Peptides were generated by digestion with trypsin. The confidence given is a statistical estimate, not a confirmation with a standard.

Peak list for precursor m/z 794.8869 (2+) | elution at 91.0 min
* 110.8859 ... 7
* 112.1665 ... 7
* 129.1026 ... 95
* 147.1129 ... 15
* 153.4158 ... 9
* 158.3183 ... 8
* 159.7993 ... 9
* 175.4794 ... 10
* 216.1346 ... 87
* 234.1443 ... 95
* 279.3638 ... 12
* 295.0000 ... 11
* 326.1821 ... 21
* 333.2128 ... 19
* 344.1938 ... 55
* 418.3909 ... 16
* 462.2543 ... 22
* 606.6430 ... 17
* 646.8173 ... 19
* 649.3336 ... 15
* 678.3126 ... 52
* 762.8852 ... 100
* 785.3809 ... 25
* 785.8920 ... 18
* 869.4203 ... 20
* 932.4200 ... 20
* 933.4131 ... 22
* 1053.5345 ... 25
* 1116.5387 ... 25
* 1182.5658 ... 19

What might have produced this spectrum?
SKQEALM[Oxidation]HADEVSK
Assignment confidence: 0.99
Alternatives: nothing close

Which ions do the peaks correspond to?
762.8852 is p-CH4SO++, 234.1443 is y2, 129.1026 is y1-H2O, 216.1346 is b2, 344.1938 is b3, 678.3126 is b12++, 785.3809 is y7, 1116.5387 is y10, 462.2543 is y4, 326.1821 is b3-H2O, 932.4200 is y8, 333.2128 is y3, 785.8920 is p-H2O++, 147.1129 is y1

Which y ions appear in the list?
y1, y2, y3, y4, y7, y8 and y10.

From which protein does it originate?
Putative inner membrane protein (BCM300_00189, A0A238GTH9, Helicobacter pylori), residues 251 to 264; the same sequence is also encoded elsewhere (other genes: 29).

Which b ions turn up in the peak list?
b2, b3 and b12.